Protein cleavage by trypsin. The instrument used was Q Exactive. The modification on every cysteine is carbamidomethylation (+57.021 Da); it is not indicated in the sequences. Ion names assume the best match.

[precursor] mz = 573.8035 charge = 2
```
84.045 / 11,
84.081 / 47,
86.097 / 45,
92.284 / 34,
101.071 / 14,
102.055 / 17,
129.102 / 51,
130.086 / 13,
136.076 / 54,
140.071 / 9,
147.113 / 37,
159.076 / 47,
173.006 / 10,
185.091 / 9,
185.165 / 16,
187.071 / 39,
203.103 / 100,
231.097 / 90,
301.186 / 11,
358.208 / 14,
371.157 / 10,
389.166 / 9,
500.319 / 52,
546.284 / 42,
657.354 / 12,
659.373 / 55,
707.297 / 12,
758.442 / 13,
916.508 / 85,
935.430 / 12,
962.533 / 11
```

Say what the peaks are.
{"y_1 +K": 147.113, "y_3 +PG": 301.186, "y_4 +G": 358.208, "y_6 +ST": 546.284, "y_7 +I": 659.373, "y_8 +V": 758.442, "y_10 +GT": 916.508, "b_2 +TE": 231.097, "b_4 +GT": 389.166, "y_1-H2O": 129.102, "y_1-NH3": 130.086, "b_4-H2O": 371.157, "a_2": 203.103, "int GT": 159.076, "int EG": 187.071, "imm E-H2O": 84.045, "imm K-NH3": 84.081, "imm L/I": 86.097, "imm E": 102.055}

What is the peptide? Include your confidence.
TEGTVISTGPGK
Estimated confidence: 99%
Not ruled out: none in contention

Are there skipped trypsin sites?
No missed cleavages.

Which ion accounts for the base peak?
The peak at m/z 203.103 is the ion a_2, which here means the first 2 residues (TE), charge 1+, minus CO.